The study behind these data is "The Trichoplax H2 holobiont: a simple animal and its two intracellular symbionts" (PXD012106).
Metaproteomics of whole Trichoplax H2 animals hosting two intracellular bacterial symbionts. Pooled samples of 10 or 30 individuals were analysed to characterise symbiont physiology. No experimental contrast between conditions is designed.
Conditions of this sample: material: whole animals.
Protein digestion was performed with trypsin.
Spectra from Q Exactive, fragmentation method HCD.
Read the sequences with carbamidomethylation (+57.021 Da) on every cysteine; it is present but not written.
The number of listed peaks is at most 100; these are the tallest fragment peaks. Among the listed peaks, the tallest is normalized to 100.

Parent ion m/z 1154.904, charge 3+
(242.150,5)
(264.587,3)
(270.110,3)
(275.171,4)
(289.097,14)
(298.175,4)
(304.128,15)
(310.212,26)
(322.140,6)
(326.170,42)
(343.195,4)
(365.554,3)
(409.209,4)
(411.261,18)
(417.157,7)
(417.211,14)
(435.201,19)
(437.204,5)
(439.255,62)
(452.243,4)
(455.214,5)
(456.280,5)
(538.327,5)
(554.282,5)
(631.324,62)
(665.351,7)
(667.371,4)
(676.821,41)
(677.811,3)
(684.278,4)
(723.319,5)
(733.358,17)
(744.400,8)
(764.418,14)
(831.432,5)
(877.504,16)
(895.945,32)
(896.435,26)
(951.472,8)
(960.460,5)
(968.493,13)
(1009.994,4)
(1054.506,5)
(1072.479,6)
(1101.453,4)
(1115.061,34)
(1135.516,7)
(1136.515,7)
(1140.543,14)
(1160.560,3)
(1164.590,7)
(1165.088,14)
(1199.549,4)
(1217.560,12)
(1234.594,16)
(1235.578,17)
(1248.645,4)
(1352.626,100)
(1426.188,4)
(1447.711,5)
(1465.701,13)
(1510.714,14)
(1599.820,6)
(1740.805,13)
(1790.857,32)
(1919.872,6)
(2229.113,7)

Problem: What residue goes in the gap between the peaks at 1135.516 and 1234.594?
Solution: Here the gap is 99.078, a match for valine (V) with its residue mass of 99.068.

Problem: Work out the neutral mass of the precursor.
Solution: Take the m/z, subtract 1.00728, multiply what remains by 3, and you get 3461.690 Da.

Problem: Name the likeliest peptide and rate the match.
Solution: YASICQQNGIVPIVEPEVIPDGDHSLPVCQK
Certainty: firm

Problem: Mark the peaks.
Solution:
275.171	y2+
435.201	y3+
631.324	y5+
744.400	y6+
831.432	y7+
968.493	y8+
1140.543	y10+
1352.626	y12+
676.821	y12++
1465.701	y13+
733.358	y13++
1790.857	y16+
895.945	y16++
960.460	y17++
1009.994	y18++
2229.113	y20+
1115.061	y20++
1164.590	y21++
322.140	b3+
723.319	b6+
1135.516	b10+
1234.594	b11+
951.472	y8-NH3+
1447.711	y13-H2O+
304.128	b3-H2O+
417.211	b4-H2O+
1217.560	b11-NH3+
270.110	internal PDG
289.097	internal CQ
298.175	internal SLP
310.212	internal IVP
326.170	internal VEP
417.157	internal CQQ
439.255	internal PIVE
455.214	internal VEPE
665.351	internal PIVEPE
1136.515	b10+ isotope
1165.088	y21++ isotope

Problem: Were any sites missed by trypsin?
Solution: Zero missed sites.

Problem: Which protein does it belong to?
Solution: Fructose-bisphosphate aldolase (TRIADDRAFT_38271, B3S803, Trichoplax adhaerens), residues 171 to 201.

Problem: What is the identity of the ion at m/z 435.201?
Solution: m/z 435.201 is identified as y3+, representing the last 3 residues (CQK), charge 1+.